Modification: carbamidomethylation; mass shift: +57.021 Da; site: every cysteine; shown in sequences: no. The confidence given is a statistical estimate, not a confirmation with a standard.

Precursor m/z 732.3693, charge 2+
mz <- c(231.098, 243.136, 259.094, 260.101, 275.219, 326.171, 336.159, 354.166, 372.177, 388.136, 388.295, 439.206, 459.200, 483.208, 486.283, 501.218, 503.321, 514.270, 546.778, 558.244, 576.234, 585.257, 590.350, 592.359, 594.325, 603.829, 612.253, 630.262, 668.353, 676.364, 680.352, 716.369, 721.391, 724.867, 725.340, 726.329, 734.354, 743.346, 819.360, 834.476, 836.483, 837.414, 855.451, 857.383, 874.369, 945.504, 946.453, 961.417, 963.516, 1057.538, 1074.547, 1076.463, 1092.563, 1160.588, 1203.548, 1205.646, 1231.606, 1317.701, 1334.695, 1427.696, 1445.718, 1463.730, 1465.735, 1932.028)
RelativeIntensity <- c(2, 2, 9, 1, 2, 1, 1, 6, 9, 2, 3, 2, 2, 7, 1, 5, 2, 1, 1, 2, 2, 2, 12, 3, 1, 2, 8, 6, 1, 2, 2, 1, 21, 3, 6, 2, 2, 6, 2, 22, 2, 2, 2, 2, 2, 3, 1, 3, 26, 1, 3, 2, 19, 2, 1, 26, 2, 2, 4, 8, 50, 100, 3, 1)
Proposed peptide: EELEELMSDIKK, probability 0.99
Theoretical neutral mass: 1462.7225 Da | Precursor mass error: +1.0 ppm | Matched intensity: 72% | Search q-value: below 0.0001 | Neutral mass: 1462.724 Da
Annotated peaks: 231.10 is a2, 243.14 is internal-EL, 259.09 is b2, 354.17 is b3-H2O, 372.18 is b3, 388.30 is y3, 483.21 is b4-H2O, 501.22 is b4, 503.32 is y4, 546.78 is y9++, 590.35 is y5, 594.33 is y10-H2O++, 612.25 is b5-H2O, 630.26 is b5, 721.39 is y6, 725.34 is b6-H2O, 743.35 is b6, 834.48 is y7, 945.50 is y8-H2O, 961.42 is b8, 963.52 is y8, 1074.55 is y9-H2O, 1092.56 is y9, 1205.65 is y10, 1334.70 is y11, 1463.73 is precursor

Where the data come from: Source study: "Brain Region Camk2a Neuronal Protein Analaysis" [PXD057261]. This sample is of Mus musculus origin. Brain tissue sonicated in urea/SDS lysis buffer, lipid and nucleic acid removal, pre-clearing, enrichment of azide-labelled proteins on DBCO agarose beads, digestion, desalting; nanoElute C18 25 cm, 32 min gradient, timsTOF Pro DDA-PASEF. Peptides were generated by digestion with trypsin. The data come from timsTOF Pro.